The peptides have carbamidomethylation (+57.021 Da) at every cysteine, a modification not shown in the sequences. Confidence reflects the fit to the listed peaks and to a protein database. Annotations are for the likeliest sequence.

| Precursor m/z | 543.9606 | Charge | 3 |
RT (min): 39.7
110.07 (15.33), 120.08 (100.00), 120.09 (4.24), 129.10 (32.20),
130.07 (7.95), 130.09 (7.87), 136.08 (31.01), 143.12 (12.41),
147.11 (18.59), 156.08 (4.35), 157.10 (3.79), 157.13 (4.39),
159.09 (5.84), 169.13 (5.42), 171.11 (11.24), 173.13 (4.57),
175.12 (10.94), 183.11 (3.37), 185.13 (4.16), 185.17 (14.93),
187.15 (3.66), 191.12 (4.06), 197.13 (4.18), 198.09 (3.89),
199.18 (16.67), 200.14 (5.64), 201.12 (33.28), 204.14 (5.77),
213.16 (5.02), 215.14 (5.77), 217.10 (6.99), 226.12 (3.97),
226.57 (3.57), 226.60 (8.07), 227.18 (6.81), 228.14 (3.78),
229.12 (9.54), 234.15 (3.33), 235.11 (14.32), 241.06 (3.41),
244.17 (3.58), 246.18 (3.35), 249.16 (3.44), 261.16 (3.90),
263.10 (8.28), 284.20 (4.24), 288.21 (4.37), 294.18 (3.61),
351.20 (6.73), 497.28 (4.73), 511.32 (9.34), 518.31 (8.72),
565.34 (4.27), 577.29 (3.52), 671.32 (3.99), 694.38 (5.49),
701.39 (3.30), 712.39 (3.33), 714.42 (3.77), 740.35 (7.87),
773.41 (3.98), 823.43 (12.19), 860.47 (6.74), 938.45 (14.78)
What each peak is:
* 147.11 = y1 +K
* 244.17 = y2 +P
* 701.39 = y13^2+
* 229.12 = b2 +DI
* 129.10 = y1-18
* 130.09 = y1-17
* 201.12 = a2
Best match: DIDLVMTQAGVSRPK
How sure: 90%
Modified residues: none; Mass error: +2.7 ppm; Intensity explained: 18%

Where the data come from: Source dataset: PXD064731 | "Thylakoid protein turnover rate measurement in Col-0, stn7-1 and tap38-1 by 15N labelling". Sample from Arabidopsis thaliana. Recorded for this sample: strain: Col-0; genotype: wild type; treatment: 15N metabolic labelling. Protein digestion was performed with trypsin. The spectra come from Orbitrap Exploris 240, and fragmentation was by HCD.